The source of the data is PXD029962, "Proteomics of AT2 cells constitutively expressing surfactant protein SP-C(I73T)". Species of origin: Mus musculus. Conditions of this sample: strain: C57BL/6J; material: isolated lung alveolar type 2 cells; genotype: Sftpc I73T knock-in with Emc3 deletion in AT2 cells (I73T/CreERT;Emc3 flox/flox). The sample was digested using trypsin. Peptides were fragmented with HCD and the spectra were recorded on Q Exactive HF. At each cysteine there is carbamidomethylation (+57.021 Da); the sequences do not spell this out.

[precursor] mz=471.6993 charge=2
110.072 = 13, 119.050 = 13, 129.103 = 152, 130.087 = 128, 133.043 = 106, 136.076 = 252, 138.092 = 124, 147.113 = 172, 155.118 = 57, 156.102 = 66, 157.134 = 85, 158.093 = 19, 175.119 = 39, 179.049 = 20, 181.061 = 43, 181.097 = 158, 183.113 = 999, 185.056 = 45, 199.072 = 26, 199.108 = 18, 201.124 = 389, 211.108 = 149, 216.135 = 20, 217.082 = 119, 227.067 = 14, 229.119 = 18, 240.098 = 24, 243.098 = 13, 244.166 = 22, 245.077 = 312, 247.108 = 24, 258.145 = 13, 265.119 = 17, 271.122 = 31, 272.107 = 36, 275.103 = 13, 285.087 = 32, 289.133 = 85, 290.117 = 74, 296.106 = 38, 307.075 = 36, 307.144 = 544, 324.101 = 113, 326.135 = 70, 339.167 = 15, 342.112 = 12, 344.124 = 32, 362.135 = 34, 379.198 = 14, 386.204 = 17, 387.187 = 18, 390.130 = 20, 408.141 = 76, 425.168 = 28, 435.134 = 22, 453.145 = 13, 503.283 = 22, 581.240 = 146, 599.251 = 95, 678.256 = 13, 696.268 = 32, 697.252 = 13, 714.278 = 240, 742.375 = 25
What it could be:
#1 EVDEYCK, 0.90
Molecular formula: C39H59N9O16S
Theoretical neutral mass: 941.3800 Da
Error: +4.2 ppm
Matched intensity: 60%
Bond coverage: 4 of 6
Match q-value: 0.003
From protein: Sorbitol dehydrogenase (Sord, Q64442)
Protein positions: 101-107
Matched peaks: 147.11 -> y1 | 307.14 -> y2 | 599.25 -> y4 | 714.28 -> y5 | 229.12 -> b2 | 129.10 -> y1-H2O | 130.09 -> y1-NH3 | 289.13 -> y2-H2O | 290.12 -> y2-NH3 | 581.24 -> y4-H2O | 696.27 -> y5-H2O | 697.25 -> y5-NH3 | 211.11 -> b2-H2O | 326.14 -> b3-H2O | 201.12 -> a2 | 217.08 -> int. DE-CO | 227.07 -> int. DE-H2O | 245.08 -> int. DE | 296.11 -> int. YC-CO | 324.10 -> int. YC | 390.13 -> int. DEY-H2O | 408.14 -> int. DEY | 435.13 -> int. EYC-H2O | 453.15 -> int. EYC | 133.04 -> immonium C(cam) | 136.08 -> immonium Y